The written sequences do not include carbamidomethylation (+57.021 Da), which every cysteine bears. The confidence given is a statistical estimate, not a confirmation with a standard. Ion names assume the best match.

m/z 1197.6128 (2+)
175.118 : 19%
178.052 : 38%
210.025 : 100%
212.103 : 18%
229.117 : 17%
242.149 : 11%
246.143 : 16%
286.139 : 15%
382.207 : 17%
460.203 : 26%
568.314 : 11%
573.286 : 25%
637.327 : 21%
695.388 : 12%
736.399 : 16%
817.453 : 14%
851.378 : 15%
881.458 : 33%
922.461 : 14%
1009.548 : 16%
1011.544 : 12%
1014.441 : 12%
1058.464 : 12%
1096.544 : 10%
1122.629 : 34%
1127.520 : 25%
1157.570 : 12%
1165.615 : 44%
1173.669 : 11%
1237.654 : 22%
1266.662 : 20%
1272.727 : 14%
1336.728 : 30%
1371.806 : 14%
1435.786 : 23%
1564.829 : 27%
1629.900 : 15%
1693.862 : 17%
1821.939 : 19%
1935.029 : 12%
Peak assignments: y1 at 175.12 | int EV at 229.12 | int QL at 242.15 | b4 at 460.20 | b5 at 573.29 | y5 at 695.39 | y7-CH4SO at 817.45 | y7 at 881.46 | y8 at 1009.55 | y9 at 1122.63 | b10 at 1157.57 | precursor-CH4SO(2+) at 1165.62 | y10-CH4SO at 1173.67 | y10 at 1237.65 | y11-CH4SO at 1272.73 | y11 at 1336.73 | y12-CH4SO at 1371.81 | y12 at 1435.79 | y13 at 1564.83 | y14-CH4SO at 1629.90 | y14 at 1693.86 | y15 at 1821.94 | y16 at 1935.03
Possible identities:
1. TTEQLQEEVVDLKGELFM[Oxidation]LR: firm
PTMs: oxidation on M18 | Theoretical neutral mass: 2393.2148 Da | Bond coverage: 12 of 19 | Source protein: Large ribosomal subunit protein uL29c (RPL29, Q9FJP3)

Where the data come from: organism=Arabidopsis thaliana. Acquired on Q Exactive.